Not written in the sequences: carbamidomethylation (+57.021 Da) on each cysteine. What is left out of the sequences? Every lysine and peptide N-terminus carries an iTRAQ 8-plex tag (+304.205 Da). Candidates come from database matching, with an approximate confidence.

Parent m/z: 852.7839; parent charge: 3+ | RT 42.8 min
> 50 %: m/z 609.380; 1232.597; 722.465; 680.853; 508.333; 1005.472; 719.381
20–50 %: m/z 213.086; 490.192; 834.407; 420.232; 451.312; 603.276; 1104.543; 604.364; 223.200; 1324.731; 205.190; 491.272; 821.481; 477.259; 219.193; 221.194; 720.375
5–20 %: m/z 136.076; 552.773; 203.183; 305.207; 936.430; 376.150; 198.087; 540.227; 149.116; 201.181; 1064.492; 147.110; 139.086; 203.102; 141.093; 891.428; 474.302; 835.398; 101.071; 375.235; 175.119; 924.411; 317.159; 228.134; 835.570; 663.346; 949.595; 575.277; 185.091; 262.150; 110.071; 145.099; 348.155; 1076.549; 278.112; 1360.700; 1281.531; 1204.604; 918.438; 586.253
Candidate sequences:
1. DALDN(deam)GNVQPDYNLITGK (0.99)
Formula: C97[13C]14H178N28[15N]2O38 | Calculated mass: 2555.3329 Da | Intensity explained: 58% | Neutral mass: 2555.330 Da | Order not fixed by the main ion series: P10-Y12, N13-L14
Identified fragments:
- imm(Q), 101.071
- imm(Y), 136.076
- int PD-CO, 185.091
- int PD, 213.086
- int VQ, 228.134
- int YN, 278.112
- int PDY, 376.150
- b(1), 420.232
- y(1), 451.312
- int PDYN, 490.192
- b(2), 491.272
- y(2), 508.333
- int PDYNL, 603.276
- b(3), 604.364
- y(3), 609.380
- b(4), 719.381
- y(4), 722.465
- b(5), 834.407
- b(6), 891.428
- y(6), 949.595
- b(7), 1005.472
- a(8), 1076.549
- b(8), 1104.543
- a(9), 1204.604
- b(9), 1232.597
- y(9), 1324.731

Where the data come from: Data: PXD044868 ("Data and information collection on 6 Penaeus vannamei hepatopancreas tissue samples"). Species of origin: Penaeus vannamei. Conditions of this sample: material: hepatopancreas; treatment: white spot syndrome virus infection; time: 12 h post infection. The protein sample was treated with trypsin for digestion. Mass spectrometer: Q Exactive HF.